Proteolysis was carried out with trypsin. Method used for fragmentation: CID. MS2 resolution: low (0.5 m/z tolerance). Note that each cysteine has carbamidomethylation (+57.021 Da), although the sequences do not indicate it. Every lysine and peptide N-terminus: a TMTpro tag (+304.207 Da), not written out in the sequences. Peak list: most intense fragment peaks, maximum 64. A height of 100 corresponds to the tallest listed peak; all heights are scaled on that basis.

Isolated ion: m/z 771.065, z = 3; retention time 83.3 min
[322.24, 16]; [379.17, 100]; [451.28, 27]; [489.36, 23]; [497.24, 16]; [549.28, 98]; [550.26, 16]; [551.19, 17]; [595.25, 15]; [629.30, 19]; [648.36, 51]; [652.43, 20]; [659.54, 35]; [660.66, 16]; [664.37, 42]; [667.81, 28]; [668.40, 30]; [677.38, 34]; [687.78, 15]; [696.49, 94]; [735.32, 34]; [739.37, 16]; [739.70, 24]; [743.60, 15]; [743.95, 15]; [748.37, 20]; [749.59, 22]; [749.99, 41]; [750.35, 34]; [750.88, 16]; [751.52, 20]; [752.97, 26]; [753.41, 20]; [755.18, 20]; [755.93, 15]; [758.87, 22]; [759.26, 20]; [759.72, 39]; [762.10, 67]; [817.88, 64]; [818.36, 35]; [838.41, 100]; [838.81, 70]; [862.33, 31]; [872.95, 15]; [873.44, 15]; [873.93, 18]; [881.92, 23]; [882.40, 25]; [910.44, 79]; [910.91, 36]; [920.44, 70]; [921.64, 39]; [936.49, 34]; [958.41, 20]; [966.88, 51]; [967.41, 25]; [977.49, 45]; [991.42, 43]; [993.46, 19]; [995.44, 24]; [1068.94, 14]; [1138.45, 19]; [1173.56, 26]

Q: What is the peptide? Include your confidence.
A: MLVSGQGPVM(ox)ENAQGLGFR (fairly confident, 95%)

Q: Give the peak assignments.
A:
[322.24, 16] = y2; [379.17, 100] = y3; [451.28, 27] = unassigned; [489.36, 23] = unassigned; [497.24, 16] = unassigned; [549.28, 98] = y5 or b2; [550.26, 16] = unassigned; [551.19, 17] = unassigned; [595.25, 15] = unassigned; [629.30, 19] = unassigned; [648.36, 51] = b3; [652.43, 20] = unassigned; [659.54, 35] = unassigned; [660.66, 16] = unassigned; [664.37, 42] = unassigned; [667.81, 28] = y12++; [668.40, 30] = unassigned; [677.38, 34] = y6; [687.78, 15] = unassigned; [696.49, 94] = y13++; [735.32, 34] = b4; [739.37, 16] = unassigned; [739.70, 24] = unassigned; [743.60, 15] = unassigned; [743.95, 15] = unassigned; [748.37, 20] = y7; [749.59, 22] = unassigned; [749.99, 41] = unassigned; [750.35, 34] = unassigned; [750.88, 16] = unassigned; [751.52, 20] = unassigned; [752.97, 26] = unassigned; [753.41, 20] = unassigned; [755.18, 20] = unassigned; [755.93, 15] = unassigned; [758.87, 22] = unassigned; [759.26, 20] = unassigned; [759.72, 39] = unassigned; [762.10, 67] = unassigned; [817.88, 64] = b13++; [818.36, 35] = unassigned; [838.41, 100] = unassigned; [838.81, 70] = unassigned; [862.33, 31] = y8; [872.95, 15] = b14-H2O++ or y17-H2O++; [873.44, 15] = unassigned; [873.93, 18] = unassigned; [881.92, 23] = y17++ or b14++; [882.40, 25] = unassigned; [910.44, 79] = b15++; [910.91, 36] = unassigned; [920.44, 70] = b6; [921.64, 39] = unassigned; [936.49, 34] = unassigned; [958.41, 20] = unassigned; [966.88, 51] = b16++; [967.41, 25] = unassigned; [977.49, 45] = b7; [991.42, 43] = y9; [993.46, 19] = unassigned; [995.44, 24] = b17++; [1068.94, 14] = b18++; [1138.45, 19] = y10; [1173.56, 26] = b9

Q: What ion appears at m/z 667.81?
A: At m/z 667.81 the ion is y12++, which denotes the last 12 residues (PVMENAQGLGFR), charge 2+.

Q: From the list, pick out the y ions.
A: y2, y3, y6, y7, y8, y9, y10, y12 and y13.

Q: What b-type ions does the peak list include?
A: b3, b4, b6, b7, b9, b13, b15, b16, b17 and b18.

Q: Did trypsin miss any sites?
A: Missed sites: 0.